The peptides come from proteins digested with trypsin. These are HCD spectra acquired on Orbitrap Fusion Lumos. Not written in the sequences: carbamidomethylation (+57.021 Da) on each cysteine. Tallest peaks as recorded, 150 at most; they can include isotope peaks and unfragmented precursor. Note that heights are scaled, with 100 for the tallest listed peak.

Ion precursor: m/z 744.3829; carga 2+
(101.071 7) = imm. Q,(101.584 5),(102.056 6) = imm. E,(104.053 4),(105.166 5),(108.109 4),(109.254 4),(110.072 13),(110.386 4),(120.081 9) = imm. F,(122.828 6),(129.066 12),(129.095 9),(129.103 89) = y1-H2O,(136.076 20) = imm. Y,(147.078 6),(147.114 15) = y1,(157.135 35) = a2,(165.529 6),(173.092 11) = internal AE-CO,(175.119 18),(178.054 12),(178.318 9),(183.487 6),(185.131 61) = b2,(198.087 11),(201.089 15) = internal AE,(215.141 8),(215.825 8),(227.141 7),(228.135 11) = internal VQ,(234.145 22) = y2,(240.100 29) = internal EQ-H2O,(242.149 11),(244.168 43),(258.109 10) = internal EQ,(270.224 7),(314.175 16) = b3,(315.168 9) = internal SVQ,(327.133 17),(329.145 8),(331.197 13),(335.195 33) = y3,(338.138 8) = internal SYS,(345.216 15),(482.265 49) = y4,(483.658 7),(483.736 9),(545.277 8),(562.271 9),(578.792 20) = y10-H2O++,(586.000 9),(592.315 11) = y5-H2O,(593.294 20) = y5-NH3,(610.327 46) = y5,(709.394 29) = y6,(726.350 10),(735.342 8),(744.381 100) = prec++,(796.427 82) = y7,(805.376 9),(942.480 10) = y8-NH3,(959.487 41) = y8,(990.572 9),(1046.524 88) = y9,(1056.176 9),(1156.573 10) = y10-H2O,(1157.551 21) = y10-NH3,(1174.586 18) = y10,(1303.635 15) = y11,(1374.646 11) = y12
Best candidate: IAEQSYSVQFTSK
Confidence in the match: 99%
PTMs: none
Chemical formula: C66H102N16O23
Theoretical neutral mass: 1486.7304 Da
Mass error: +14.0 ppm
Matched intensity: 73%
Bonds covered: 12 of 12
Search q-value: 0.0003
Order not shown by the fragments: none